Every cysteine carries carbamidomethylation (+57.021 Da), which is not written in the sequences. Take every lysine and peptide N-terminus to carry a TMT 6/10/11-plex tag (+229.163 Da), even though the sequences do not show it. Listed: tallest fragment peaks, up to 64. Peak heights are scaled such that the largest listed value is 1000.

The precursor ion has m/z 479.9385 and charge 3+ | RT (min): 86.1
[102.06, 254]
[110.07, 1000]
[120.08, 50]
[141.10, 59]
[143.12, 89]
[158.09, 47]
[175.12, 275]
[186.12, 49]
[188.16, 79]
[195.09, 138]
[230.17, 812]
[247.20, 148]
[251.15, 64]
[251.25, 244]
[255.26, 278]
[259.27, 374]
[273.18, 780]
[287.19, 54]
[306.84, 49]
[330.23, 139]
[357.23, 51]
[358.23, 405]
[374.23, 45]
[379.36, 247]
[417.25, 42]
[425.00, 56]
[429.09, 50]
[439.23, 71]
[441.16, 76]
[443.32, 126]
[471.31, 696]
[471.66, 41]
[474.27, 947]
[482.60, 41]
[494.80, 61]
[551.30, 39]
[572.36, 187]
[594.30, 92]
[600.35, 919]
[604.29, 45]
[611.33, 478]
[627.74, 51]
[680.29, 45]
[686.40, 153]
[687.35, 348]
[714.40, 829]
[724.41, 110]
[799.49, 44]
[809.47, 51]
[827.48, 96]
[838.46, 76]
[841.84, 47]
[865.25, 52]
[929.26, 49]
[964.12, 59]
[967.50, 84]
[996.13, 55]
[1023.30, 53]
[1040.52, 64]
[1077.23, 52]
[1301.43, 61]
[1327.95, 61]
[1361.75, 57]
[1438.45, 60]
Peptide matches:
#1 GALENLHGLER | 99%
Modifications: only the fixed ones
Chemical formula: C59[13C]4H105N18[15N]O19
Error: -0.1 ppm
Explained intensity: 66%
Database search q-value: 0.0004
Organism: Mytilus galloprovincialis
Neutral mass: 1436.794 Da
Stretches of unproven order: L9-E10
Fragment matches: 175.12: y1 | 417.25: y3 | 474.27: y4 | 611.33: y5 | 724.41: y6 | 838.46: y7 | 967.50: y8 | 287.19: b1 | 358.23: b2 | 471.31: b3 | 600.35: b4 | 714.40: b5 | 827.48: b6 | 158.09: y1-NH3 | 594.30: y5-NH3 | 809.47: b6-H2O | 330.23: a2 | 443.32: a3 | 572.36: a4 | 686.40: a5 | 799.49: a6 | 195.09: internal HG | 251.15: internal LH | 102.06: imm E | 110.07: imm H | 230.17: tag ion

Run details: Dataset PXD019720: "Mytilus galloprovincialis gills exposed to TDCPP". Species: Mytilus galloprovincialis. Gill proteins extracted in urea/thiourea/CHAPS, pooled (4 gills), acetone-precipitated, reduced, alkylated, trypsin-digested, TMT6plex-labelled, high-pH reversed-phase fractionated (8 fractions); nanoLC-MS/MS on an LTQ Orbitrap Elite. Experimental condition: run type: fraction series; material: gills; mixed conditions: control, solvent control (acetone) and TDCPP 10 µg/L at 7 and 28 days; extract: high pH reversed-phase peptide fraction; fraction: fraction 3. Digestion protease: trypsin. The data come from LTQ Orbitrap Elite.